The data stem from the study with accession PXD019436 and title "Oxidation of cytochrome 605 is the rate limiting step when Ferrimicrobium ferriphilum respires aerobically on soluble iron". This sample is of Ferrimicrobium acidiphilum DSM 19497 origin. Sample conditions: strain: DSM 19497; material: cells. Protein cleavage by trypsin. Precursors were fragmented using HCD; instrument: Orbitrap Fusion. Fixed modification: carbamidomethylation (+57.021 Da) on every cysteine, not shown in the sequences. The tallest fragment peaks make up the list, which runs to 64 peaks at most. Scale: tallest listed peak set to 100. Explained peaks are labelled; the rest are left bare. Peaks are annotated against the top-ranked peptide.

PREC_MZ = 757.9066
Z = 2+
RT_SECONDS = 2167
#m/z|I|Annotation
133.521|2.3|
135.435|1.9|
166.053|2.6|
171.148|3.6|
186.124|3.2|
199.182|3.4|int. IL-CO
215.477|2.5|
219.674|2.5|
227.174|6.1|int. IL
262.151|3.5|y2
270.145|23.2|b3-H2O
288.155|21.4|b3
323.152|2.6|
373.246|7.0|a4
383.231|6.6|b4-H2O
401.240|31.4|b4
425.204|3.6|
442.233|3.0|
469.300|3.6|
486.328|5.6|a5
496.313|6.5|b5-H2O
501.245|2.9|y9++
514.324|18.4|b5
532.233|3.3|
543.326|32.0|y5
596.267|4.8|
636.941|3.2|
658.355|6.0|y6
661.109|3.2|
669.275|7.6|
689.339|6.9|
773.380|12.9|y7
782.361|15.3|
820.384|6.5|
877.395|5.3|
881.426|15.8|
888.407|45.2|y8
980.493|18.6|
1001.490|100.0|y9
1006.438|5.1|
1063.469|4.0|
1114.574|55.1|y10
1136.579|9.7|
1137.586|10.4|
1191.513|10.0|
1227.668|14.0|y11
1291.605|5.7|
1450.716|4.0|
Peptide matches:
* SSILIIDDDPALSR, probability 99%
Modified residues: none | Calculated monoisotopic mass: 1513.7988 Da | Precursor error: -0.1 ppm | Precursor neutral mass: 1513.799 Da